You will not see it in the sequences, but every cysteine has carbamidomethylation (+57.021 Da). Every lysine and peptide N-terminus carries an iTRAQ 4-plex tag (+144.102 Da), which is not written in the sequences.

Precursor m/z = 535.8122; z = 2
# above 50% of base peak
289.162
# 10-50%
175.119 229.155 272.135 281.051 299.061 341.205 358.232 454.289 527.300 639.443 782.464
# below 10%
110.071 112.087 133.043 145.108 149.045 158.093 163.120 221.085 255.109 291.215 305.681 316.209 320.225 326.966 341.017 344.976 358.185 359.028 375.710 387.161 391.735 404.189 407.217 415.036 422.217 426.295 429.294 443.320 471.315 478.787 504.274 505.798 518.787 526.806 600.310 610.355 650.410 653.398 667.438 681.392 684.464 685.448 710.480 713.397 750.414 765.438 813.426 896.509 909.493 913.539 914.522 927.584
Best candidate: GRIPVN[+0.9840]NR
Confidence: very strong
Modifications: deamidation on N6; Molecular formula: C42[13C]3H79N16[15N]O13; Precursor mass error: -1.5 ppm; Explained intensity: 63%; Protein match: Dihydrolipoyl dehydrogenase, mitochondrial (Dld, O08749); Protein positions: 335-342; Taxon: Mus musculus; Observed mass: 1069.610 Da
Matched peaks:
112.087	imm R-NH3
145.108	intact tag
158.093	y1-NH3
175.119	y1
272.135	y2-NH3
289.162	y2
341.205	b2-NH3
358.232	b2
387.161	y3-NH3
391.735	b6 2+
404.189	y3
443.320	a3
454.289	b3-NH3
471.315	b3
526.806	p-H2O 2+
527.300	p-NH3 2+
600.310	y5
639.443	a5
650.410	b5-NH3
667.438	b5
713.397	y6
765.438	b6-NH3
782.464	b6
896.509	b7

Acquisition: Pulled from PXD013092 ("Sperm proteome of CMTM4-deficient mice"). Species of origin: Mus musculus. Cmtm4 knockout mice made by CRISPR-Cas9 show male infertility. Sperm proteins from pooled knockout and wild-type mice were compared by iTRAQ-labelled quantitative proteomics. Recorded for this sample: material: sperm; itraq mix: Cmtm4 knockout and wild type. The protease used was trypsin. Note that the instrument was Q Exactive.